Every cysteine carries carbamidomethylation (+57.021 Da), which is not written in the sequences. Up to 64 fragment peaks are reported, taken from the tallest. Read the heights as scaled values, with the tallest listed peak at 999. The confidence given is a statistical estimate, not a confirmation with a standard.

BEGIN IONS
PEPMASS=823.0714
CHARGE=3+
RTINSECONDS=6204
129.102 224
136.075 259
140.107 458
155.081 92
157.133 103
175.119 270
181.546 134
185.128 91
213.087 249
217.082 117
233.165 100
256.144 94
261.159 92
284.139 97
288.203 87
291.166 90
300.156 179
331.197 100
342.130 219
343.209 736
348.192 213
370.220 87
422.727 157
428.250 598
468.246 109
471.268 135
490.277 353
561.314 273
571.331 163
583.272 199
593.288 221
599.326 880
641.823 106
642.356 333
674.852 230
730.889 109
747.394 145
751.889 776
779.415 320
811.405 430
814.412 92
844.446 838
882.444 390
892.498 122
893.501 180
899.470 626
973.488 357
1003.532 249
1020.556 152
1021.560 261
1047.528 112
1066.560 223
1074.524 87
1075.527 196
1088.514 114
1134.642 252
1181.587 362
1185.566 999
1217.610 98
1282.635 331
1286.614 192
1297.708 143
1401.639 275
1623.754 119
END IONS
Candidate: RAAATQPDAK[+56.0262]DTPDEPWAFPAR
Conf.: 90%
Modifications: propionylation on K10 | Molecular formula: C109H163N31O35 | Calculated monoisotopic mass: 2466.1928 Da | Explained intensity: 57% | Bond coverage: 16 of 21 | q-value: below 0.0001 | Organism: Homo sapiens | Order not fixed by the main ion series: R1-A4, P7-D8, P20-A21
Ions assigned:
* 1185.566 = y10
* 599.326 = b6
* 844.446 = y7
* 343.209 = y3
* 811.405 = b8
* 882.444 = b9
* 1181.587 = b11
* 973.488 = y8
* 490.277 = y4
* 1282.635 = b12
* 1401.639 = y12
* 561.314 = y5
* 175.119 = y1
* 213.087 = internal PD
* 1066.560 = b10
* 593.288 = y10++
* 342.130 = internal PDE
* 583.272 = internal PDAK[+56.0262]D
* 1286.614 = y11
* 300.156 = internal K[+56.0262]D
* 571.331 = a6
* 422.727 = y7++
* 747.394 = y6
* 471.268 = b5
* 1623.754 = b15
* 217.082 = internal DT
* 1088.514 = y9
* 468.246 = internal PDAK[+56.0262]
* 641.823 = b12++
* 284.139 = internal PW
* 256.144 = internal PW-CO
* 370.220 = b4

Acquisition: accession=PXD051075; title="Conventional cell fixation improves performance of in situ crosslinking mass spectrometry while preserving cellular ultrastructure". The study covers Escherichia coli and Homo sapiens. Recorded for this sample: strain: A549; material: cells; treatment: no fixation; dose: 1 mM labeling reagent; time: 30 min labeling; medium: Ham's F-12K with 10% FBS. The sample was digested using trypsin. Instrument and fragmentation method: Orbitrap Eclipse, HCD.